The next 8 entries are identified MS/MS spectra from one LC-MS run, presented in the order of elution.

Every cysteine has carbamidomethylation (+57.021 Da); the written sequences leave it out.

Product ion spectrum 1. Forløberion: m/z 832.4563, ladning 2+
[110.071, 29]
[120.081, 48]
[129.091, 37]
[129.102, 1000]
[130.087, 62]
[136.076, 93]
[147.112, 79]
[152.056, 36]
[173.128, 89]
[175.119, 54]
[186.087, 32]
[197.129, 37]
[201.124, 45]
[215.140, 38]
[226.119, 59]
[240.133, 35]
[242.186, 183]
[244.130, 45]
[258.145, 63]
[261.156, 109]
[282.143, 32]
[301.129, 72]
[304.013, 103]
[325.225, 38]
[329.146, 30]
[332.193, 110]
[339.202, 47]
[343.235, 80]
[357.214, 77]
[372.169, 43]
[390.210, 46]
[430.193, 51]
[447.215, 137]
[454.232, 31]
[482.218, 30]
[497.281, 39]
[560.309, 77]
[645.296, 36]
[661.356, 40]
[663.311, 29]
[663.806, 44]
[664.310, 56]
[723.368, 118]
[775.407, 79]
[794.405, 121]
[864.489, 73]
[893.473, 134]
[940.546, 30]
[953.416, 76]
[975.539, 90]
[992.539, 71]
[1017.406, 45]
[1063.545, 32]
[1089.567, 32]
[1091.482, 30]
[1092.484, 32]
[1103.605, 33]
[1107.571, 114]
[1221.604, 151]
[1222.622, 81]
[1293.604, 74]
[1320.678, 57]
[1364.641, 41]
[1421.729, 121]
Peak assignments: 129.102 (y_1-H2O) | 130.087 (y_1-NH3) | 136.076 (Y immonium) | 147.112 (y_1) | 173.128 (int(TV-CO)) | 186.087 (int(AN)) | 201.124 (int(TV)) | 242.186 (b_2) | 244.130 (y_2-NH3) | 261.156 (y_2) | 325.225 (b_3-H2O) | 329.146 (int(VND)) | 332.193 (y_3) | 343.235 (b_3) | 430.193 (y_4-NH3) | 447.215 (y_4) | 560.309 (y_5) | 723.368 (y_6) | 775.407 (y_14++) | 794.405 (y_7) | 893.473 (y_8) | 940.546 (b_9) | 992.539 (y_9) | 1089.567 (y_10-H2O) | 1103.605 (b_10) | 1107.571 (y_10) | 1221.604 (y_11) | 1320.678 (y_12) | 1421.729 (y_13)
Candidates:
* IKTVNDVVAYIDANK at M+1 - very strong

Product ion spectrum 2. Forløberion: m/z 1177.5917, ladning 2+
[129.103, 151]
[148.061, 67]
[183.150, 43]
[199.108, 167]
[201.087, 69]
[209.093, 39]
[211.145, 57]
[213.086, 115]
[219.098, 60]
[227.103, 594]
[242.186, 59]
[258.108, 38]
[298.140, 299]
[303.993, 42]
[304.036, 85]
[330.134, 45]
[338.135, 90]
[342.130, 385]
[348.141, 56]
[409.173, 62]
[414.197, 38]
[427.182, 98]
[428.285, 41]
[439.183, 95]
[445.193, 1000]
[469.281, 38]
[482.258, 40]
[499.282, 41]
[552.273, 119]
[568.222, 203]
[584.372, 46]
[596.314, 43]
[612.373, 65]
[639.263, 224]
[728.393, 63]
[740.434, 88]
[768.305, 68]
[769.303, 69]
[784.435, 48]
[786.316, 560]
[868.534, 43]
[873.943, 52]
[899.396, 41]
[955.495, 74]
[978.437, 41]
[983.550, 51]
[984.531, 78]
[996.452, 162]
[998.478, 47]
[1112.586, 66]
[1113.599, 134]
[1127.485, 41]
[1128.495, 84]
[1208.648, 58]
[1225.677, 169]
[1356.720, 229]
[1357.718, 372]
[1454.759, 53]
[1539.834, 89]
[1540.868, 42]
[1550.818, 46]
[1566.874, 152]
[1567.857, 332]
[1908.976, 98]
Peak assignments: 148.061 (y_1) | 183.150 (int(PL-CO)) | 199.108 (int(EP-CO)) | 201.087 (y_2-H2O) | 209.093 (int(EP-H2O)) | 211.145 (int(PL)) | 213.086 (int(PD)) | 219.098 (y_2) | 227.103 (int(EP)) | 242.186 (b_2) | 258.108 (int(EQ)) | 298.140 (int(PEA)) | 330.134 (y_3-H2O) | 342.130 (int(PDE)) | 348.141 (y_3) | 427.182 (y_4-H2O) | 439.183 (int(PDEP)) | 445.193 (y_4) | 482.258 (b_4-NH3) | 499.282 (b_4) | 568.222 (int(PDEPE)) | 612.373 (b_5) | 639.263 (int(PDEPEA)) | 740.434 (b_7) | 768.305 (y_7-H2O) | 769.303 (y_7-H2O isotope) | 786.316 (y_7) | 868.534 (b_8) | 899.396 (y_8) | 978.437 (y_9-H2O) | 983.550 (b_9) | 996.452 (y_9) | 1112.586 (b_10) | 1113.599 (b_10 isotope) | 1127.485 (y_10) | 1128.495 (y_10 isotope) | 1208.648 (b_11-NH3) | 1225.677 (b_11) | 1356.720 (b_12) | 1357.718 (b_12 isotope) | 1566.874 (b_14)
Candidates:
* IKEQIGAKDEIMPLPDEPEAE at M+2 - very strong

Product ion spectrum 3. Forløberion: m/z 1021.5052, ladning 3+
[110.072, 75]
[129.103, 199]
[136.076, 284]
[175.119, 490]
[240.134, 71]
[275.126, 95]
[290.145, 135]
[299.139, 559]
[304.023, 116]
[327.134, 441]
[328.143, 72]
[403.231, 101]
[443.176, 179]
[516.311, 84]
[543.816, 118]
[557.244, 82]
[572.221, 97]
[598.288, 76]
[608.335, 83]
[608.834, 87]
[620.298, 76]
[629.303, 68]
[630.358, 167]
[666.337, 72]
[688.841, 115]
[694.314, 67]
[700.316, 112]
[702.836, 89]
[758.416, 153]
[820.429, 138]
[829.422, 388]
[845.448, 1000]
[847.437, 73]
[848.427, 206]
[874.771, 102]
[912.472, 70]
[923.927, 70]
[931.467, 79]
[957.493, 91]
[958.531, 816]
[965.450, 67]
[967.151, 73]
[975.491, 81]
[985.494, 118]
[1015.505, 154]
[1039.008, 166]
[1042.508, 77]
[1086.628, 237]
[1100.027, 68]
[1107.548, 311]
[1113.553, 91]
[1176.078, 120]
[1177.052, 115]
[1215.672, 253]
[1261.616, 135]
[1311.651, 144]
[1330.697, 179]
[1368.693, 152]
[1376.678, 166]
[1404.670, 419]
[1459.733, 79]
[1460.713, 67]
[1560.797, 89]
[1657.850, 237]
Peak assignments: 110.072 (H immonium) | 136.076 (Y immonium) | 175.119 (y_1) | 275.126 (int(HH)) | 290.145 (y_2) | 299.139 (a_2) | 327.134 (b_2) | 403.231 (y_3) | 443.176 (int(PTED)) | 516.311 (y_4) | 543.816 (y_9++) | 572.221 (int(PTEDE)) | 598.288 (b_5) | 608.335 (y_10++) | 608.834 (y_10++ isotope) | 620.298 (b_12-H2O++) | 629.303 (b_12++) | 630.358 (y_5) | 700.316 (int(PTEDEK)) | 702.836 (b_13++) | 758.416 (y_6) | 820.429 (y_14-H2O++) | 829.422 (y_14++) | 845.448 (y_7) | 848.427 (b_7) | 874.771 (y_24+++) | 923.927 (b_17++) | 931.467 (y_16++) | 957.493 (a_8) | 958.531 (y_8) | 985.494 (b_8) | 1015.505 (precursor-NH3+++) | 1039.008 (y_19++) | 1042.508 (b_9) | 1086.628 (y_9) | 1100.027 (b_20-H2O++) | 1107.548 (y_20++) | 1113.553 (b_10) | 1176.078 (y_21++) | 1215.672 (y_10) | 1311.651 (y_24++) | 1330.697 (y_11) | 1376.678 (a_13) | 1404.670 (b_13) | 1459.733 (y_12) | 1560.797 (y_13) | 1657.850 (y_14)
Candidates:
* YYITGLHHGASGFPTEDEKLSQNLIDR at M+1 - very strong

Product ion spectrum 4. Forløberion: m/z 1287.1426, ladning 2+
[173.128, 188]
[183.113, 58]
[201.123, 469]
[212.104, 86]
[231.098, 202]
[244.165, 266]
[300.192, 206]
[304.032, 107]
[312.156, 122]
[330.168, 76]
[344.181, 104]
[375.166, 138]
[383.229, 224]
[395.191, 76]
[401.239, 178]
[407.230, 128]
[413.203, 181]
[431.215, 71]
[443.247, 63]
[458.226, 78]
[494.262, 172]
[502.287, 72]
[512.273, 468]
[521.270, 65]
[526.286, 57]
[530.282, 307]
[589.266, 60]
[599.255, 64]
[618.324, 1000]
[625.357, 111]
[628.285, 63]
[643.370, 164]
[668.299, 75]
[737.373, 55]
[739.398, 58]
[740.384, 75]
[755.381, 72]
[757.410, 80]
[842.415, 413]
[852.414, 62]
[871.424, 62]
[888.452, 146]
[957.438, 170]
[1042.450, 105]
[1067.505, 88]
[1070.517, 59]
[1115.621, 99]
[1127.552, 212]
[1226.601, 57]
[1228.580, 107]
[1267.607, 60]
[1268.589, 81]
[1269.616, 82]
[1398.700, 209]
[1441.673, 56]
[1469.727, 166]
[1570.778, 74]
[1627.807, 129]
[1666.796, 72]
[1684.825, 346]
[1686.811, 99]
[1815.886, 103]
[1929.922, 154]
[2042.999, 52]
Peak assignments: 173.128 (a_2) | 183.113 (b_2-H2O) | 201.123 (b_2) | 212.104 (int(PN)) | 231.098 (int(TE)) | 244.165 (y_2) | 300.192 (b_3) | 312.156 (int(VTE-H2O)) | 330.168 (int(VTE)) | 344.181 (int(TEI)) | 375.166 (int(PNY)) | 383.229 (b_4-H2O) | 401.239 (b_4) | 407.230 (y_3) | 443.247 (int(LVTE)) | 458.226 (int(TEIN)) | 502.287 (a_5) | 512.273 (b_5-H2O) | 521.270 (y_4) | 530.282 (b_5) | 618.324 (y_5) | 625.357 (b_6-H2O) | 643.370 (b_6) | 739.398 (b_7-H2O) | 740.384 (b_7-NH3) | 755.381 (y_6) | 757.410 (b_7) | 842.415 (y_7) | 871.424 (b_8-NH3) | 888.452 (b_8) | 957.438 (y_8) | 1070.517 (y_9) | 1127.552 (y_10) | 1228.580 (y_11) | 1267.607 (y_12-H2O) | 1268.589 (y_12-NH3) | 1398.700 (y_13) | 1469.727 (y_14) | 1570.778 (y_15) | 1627.807 (y_16) | 1666.796 (y_17-H2O) | 1684.825 (y_17) | 1815.886 (y_18) | 1929.922 (y_19) | 2042.999 (y_20)
Candidates:
* SLVTEINMGGTAIGTGIN(deam)SHPNYPK at M+1 - strong

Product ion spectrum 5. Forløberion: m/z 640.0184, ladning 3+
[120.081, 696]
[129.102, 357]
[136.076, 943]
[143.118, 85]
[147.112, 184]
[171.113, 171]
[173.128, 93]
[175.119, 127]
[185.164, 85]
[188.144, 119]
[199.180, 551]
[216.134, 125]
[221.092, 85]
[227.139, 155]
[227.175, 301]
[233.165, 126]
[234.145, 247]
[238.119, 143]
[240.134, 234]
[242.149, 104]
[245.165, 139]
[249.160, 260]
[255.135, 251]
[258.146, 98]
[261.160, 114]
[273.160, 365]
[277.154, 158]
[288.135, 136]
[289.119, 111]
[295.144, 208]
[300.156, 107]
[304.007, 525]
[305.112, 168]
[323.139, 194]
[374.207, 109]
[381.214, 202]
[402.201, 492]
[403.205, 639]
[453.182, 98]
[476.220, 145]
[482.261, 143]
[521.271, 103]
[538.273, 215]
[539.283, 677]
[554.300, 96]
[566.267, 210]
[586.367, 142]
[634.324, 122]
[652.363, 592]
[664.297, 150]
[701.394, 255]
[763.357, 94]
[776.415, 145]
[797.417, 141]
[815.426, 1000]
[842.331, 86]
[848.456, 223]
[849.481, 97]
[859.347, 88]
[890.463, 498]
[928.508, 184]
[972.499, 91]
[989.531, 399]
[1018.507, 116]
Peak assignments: 120.081 (F immonium) | 129.102 (y_1-H2O) | 136.076 (Y immonium) | 143.118 (int(LG-CO)) | 147.112 (y_1) | 171.113 (int(LG)) | 199.180 (a_2) | 216.134 (y_2-H2O) | 227.175 (b_2) | 234.145 (y_2) | 240.134 (int(EK-H2O)) | 249.160 (int(IY-CO)) | 258.146 (int(EK)) | 277.154 (int(IY)) | 381.214 (y_3) | 482.261 (y_4) | 521.271 (y_5-H2O) | 539.283 (y_5) | 652.363 (y_6) | 776.415 (b_6) | 797.417 (y_7-H2O) | 815.426 (y_7) | 890.463 (b_7) | 928.508 (y_8) | 972.499 (b_8-NH3) | 989.531 (b_8)
Candidates:
* LIEKYENVIYLGTFSK at M+1 - very strong

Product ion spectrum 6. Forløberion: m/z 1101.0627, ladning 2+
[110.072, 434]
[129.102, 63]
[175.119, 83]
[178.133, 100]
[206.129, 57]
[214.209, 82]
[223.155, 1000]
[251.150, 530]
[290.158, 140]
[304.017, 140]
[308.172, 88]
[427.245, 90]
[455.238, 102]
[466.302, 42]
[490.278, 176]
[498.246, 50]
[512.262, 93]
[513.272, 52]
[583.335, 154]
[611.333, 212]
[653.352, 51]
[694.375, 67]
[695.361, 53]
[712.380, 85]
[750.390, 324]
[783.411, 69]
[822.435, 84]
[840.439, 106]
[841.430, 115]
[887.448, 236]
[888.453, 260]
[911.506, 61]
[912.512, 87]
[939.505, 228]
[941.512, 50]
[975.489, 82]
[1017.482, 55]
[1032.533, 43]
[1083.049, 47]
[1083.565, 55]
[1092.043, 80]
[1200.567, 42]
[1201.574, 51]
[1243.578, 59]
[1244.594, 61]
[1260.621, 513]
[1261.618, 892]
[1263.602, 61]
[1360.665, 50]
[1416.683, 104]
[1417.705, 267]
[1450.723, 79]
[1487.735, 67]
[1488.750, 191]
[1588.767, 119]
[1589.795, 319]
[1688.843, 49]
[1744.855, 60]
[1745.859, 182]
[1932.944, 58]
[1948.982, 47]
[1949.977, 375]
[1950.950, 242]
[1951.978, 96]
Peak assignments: 110.072 (H immonium) | 175.119 (y_1) | 223.155 (a_2) | 251.150 (b_2) | 290.158 (b_3-H2O) | 308.172 (b_3) | 427.245 (a_4) | 455.238 (b_4) | 490.278 (y_4) | 512.262 (b_5) | 583.335 (a_6) | 611.333 (b_6) | 653.352 (y_5) | 694.375 (b_7-H2O) | 712.380 (b_7) | 750.390 (y_6) | 783.411 (b_8) | 822.435 (b_9-H2O) | 840.439 (b_9) | 887.448 (y_7) | 888.453 (y_7 isotope) | 911.506 (a_10) | 912.512 (a_10 isotope) | 939.505 (b_10) | 1243.578 (y_10-NH3) | 1260.621 (y_10) | 1261.618 (y_10 isotope) | 1416.683 (y_12) | 1487.735 (y_13) | 1488.750 (y_13 isotope) | 1588.767 (y_14) | 1744.855 (y_16) | 1745.859 (y_16 isotope) | 1948.982 (y_18) | 1949.977 (y_18 isotope)
Candidates:
* HIGFGVTAGVPFEHPYPFAR at M+2 - very strong

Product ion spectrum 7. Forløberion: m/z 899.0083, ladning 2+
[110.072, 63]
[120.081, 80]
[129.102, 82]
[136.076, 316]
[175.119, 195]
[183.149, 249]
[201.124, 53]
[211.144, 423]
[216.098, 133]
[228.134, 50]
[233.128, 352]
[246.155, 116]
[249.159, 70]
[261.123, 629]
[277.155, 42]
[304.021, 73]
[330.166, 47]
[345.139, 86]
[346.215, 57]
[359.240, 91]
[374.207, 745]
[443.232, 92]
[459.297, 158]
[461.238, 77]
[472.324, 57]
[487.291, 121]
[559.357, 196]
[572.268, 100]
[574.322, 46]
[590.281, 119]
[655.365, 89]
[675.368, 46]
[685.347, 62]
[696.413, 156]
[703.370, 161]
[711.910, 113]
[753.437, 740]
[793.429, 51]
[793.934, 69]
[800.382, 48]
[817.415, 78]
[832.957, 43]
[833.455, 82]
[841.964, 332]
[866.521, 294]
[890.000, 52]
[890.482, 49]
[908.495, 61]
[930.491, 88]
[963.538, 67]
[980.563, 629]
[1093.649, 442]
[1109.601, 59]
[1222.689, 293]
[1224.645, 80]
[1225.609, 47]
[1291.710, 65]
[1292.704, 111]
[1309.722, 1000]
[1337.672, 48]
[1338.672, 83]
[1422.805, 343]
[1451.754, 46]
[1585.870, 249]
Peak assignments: 110.072 (H immonium) | 136.076 (Y immonium) | 175.119 (y_1) | 183.149 (a_2) | 201.124 (int(IS)) | 211.144 (b_2) | 228.134 (int(LN)) | 233.128 (int(PY-CO)) | 246.155 (y_2) | 249.159 (int(YI-CO)) | 261.123 (int(PY)) | 277.155 (int(YI)) | 330.166 (int(ISE)) | 346.215 (a_3) | 359.240 (y_3) | 374.207 (b_3) | 459.297 (a_4) | 461.238 (int(PYIS)) | 472.324 (y_4) | 487.291 (b_4) | 559.357 (y_5) | 574.322 (b_5) | 590.281 (int(PYISE)) | 655.365 (y_12++) | 675.368 (a_6) | 696.413 (y_6) | 703.370 (b_6) | 711.910 (y_13++) | 753.437 (y_7) | 832.957 (y_15-H2O++) | 833.455 (y_15-NH3++) | 841.964 (y_15++) | 866.521 (y_8) | 890.000 (precursor-NH3++) | 930.491 (b_8) | 963.538 (y_9-NH3) | 980.563 (y_9) | 1093.649 (y_10) | 1222.689 (y_11) | 1291.710 (y_12-H2O) | 1292.704 (y_12-NH3) | 1309.722 (y_12) | 1422.805 (y_13) | 1585.870 (y_14)
Candidates:
* IPYISELNIGHSIIAR at M+1 - very strong

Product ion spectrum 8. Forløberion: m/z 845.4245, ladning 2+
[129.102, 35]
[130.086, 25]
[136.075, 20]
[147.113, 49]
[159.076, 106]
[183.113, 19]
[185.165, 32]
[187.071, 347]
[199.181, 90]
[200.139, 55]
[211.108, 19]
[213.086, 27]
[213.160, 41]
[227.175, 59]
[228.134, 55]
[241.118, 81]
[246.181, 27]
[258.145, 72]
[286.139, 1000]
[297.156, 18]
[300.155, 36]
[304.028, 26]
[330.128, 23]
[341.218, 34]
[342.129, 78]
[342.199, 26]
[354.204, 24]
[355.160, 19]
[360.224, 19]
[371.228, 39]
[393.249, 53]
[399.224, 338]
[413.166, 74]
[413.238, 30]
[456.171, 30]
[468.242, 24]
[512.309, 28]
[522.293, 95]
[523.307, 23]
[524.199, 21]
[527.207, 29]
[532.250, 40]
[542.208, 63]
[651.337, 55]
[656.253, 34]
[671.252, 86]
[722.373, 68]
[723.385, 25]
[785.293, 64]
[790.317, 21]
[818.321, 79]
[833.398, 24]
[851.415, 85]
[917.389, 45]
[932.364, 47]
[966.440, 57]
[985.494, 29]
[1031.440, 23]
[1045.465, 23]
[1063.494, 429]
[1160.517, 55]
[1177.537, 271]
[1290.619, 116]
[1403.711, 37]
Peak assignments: 129.102 (y_1-H2O) | 130.086 (y_1-NH3) | 147.113 (y_1) | 159.076 (a_2) | 185.165 (int(VL-CO)) | 187.071 (b_2) | 199.181 (int(LI-CO)) | 200.139 (int(IN-CO)) | 213.086 (int(PD)) | 213.160 (int(VL)) | 227.175 (int(LI)) | 228.134 (int(IN)) | 246.181 (y_2) | 258.145 (a_3) | 286.139 (b_3) | 330.128 (int(EAE)) | 341.218 (int(LIN)) | 342.129 (int(PDE)) | 371.228 (a_4) | 393.249 (y_3) | 399.224 (b_4) | 413.166 (int(PDEA)) | 456.171 (int(NPDE)) | 512.309 (b_5) | 522.293 (y_4) | 532.250 (y_9++) | 542.208 (int(PDEAE)) | 651.337 (y_5) | 671.252 (int(PDEAEE)) | 722.373 (y_6) | 833.398 (y_7-H2O) | 851.415 (y_7) | 966.440 (y_8) | 1063.494 (y_9) | 1160.517 (y_10-NH3) | 1177.537 (y_10) | 1290.619 (y_11) | 1403.711 (y_12)
Candidates:
* DAVLINPDEAEEFVK at M+1 - very strong

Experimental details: Sample species: Helicobacter cinaedi CCUG 18818 = ATCC BAA-847. Experimental condition: strain: ATCC BAA-847. Digestion protease: trypsin. The data come from Q Exactive HF.